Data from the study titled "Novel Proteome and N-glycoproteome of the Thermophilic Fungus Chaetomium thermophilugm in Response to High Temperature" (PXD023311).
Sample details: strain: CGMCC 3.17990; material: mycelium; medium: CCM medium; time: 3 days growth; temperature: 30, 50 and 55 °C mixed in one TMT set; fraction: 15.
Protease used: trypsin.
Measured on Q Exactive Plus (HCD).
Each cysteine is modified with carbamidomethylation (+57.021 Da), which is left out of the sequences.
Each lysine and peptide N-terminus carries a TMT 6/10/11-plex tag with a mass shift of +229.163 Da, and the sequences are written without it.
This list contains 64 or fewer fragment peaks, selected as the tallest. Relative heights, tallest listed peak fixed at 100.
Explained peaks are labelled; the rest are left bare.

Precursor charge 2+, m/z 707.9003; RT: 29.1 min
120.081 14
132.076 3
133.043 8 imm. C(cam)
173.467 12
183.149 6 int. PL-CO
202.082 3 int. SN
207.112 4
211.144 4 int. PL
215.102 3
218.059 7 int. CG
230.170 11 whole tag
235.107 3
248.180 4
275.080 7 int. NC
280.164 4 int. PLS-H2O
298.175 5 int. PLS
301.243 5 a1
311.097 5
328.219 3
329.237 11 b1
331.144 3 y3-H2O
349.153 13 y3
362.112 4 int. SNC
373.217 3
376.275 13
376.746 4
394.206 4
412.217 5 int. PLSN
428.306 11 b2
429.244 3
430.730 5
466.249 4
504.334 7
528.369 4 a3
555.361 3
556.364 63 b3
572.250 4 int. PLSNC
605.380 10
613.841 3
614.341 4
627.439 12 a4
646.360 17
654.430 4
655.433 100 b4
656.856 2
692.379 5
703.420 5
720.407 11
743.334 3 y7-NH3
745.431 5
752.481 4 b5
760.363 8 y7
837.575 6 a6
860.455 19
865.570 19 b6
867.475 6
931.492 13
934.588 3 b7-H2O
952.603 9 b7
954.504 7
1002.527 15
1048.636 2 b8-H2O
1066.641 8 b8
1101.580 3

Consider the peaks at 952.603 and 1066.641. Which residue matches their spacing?
The gap comes to 114.038. The residue that fits is asparagine (N), residue mass 114.043.

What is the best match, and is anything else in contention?
VVQVPLSNCGL, 99%

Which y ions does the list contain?
y3 and y7.

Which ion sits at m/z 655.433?
m/z 655.433 is due to b4, that is, the first 4 residues (VVQV), charge 1+.

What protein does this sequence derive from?
Uncharacterized protein (CTHT_0068470, G0SH28, Chaetomium thermophilum), residues 128 to 138.

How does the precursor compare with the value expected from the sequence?
That is an error of +0.5 ppm, since the calculated m/z is 707.8999.